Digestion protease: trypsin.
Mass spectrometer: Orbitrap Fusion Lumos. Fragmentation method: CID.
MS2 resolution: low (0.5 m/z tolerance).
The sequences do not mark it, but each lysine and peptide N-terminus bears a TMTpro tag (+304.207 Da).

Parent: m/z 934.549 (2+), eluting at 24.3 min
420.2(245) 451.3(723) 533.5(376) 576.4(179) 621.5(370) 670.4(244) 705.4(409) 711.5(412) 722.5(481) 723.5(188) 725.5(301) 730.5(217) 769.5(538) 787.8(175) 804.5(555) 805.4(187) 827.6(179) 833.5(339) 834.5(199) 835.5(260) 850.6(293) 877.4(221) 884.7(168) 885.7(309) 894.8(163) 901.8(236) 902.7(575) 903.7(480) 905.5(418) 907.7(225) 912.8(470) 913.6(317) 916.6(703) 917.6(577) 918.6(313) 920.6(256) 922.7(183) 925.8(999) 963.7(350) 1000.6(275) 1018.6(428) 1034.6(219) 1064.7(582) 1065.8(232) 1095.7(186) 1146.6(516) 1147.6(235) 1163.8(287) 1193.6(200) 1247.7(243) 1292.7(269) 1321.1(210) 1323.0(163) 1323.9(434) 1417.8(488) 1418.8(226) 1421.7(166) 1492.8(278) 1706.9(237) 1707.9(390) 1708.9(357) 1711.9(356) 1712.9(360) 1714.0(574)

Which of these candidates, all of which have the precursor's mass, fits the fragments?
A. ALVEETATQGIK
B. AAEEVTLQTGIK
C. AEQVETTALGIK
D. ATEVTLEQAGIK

B, that is, AAEEVTLQTGIK.

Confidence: 0.99
Ion assignments: 451.3 y1, 576.4 b3, 621.5 y3, 705.4 b4, 711.5 y10^2, 722.5 y4, 723.5 y4 isotope, 804.5 b5, 805.4 b5 isotope, 850.6 y5, 905.5 b6, 925.8 precursor-18^2, 963.7 y6, 1000.6 b7-18, 1018.6 b7, 1064.7 y7, 1065.8 y7 isotope, 1146.6 b8, 1147.6 b8 isotope, 1163.8 y8, 1247.7 b9, 1292.7 y9, 1417.8 b11, 1418.8 b11 isotope, 1421.7 y10, 1492.8 y11